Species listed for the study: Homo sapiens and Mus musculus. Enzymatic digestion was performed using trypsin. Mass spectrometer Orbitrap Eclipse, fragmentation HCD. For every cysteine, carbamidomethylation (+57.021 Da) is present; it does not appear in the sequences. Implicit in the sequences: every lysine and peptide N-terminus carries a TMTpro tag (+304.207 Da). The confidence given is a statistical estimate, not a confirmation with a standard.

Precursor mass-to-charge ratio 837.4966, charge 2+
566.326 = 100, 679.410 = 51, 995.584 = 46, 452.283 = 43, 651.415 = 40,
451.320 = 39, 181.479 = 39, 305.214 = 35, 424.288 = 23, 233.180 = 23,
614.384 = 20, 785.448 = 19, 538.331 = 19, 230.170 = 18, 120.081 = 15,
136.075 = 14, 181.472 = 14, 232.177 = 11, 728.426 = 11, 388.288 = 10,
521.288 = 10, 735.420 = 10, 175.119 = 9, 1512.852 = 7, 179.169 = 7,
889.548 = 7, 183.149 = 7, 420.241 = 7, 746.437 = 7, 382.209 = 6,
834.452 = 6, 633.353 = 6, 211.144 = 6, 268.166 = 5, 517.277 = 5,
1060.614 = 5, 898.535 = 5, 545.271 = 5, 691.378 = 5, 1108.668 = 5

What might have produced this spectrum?
FNLPLGNYK (confidence 99%)

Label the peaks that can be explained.
120.081: imm(F)
136.075: imm(Y)
183.149: internal LP-CO
211.144: internal LP
268.166: internal PLG
305.214: cleaved tag
382.209: internal PLGN
424.288: a1
451.320: y1
452.283: b1
538.331: a2
545.271: internal PLGNY
566.326: b2
614.384: y2
651.415: a3
679.410: b3
728.426: y3
785.448: y4
889.548: b5
898.535: y5
995.584: y6
1060.614: b7
1108.668: y7

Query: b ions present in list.
b1, b2, b3, b5 and b7.